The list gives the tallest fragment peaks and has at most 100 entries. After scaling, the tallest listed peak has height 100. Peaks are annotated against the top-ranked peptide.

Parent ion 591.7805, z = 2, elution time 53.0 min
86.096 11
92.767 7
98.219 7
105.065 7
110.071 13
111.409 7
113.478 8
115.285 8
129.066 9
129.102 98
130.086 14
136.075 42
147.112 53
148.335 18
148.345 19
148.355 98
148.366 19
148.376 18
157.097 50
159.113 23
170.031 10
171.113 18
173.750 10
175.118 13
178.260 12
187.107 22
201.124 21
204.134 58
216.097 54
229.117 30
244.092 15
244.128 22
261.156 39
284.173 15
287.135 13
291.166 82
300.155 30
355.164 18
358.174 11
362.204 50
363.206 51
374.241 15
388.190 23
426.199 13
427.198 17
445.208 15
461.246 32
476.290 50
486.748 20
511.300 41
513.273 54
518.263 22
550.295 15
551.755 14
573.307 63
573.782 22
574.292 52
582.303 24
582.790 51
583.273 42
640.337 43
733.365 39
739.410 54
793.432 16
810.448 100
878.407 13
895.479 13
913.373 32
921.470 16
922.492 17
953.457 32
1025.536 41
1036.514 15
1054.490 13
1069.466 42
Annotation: y1 147.112 | y2 284.173 | y6 733.365 | y8 953.457 | y9 1054.490 | b3 287.135 | y1-H2O 129.102 | y1-NH3 130.086 | y6-H2O++ 358.174 | y7-H2O 878.407 | precursor-NH3++ 583.273 | Imm-H 110.071 | Imm-Y 136.075
Best hit: QTGYSFNTHK, probability 90%
PTMs: none; Elemental formula: C52H75N15O17; Matched intensity: 18%; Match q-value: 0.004; Observed mass: 1181.546 Da; Residues whose order the peaks leave open: S5-T8

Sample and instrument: Sample details: organism: Saccharomyces cerevisiae. Digestion enzyme: trypsin. Method used for fragmentation: HCD.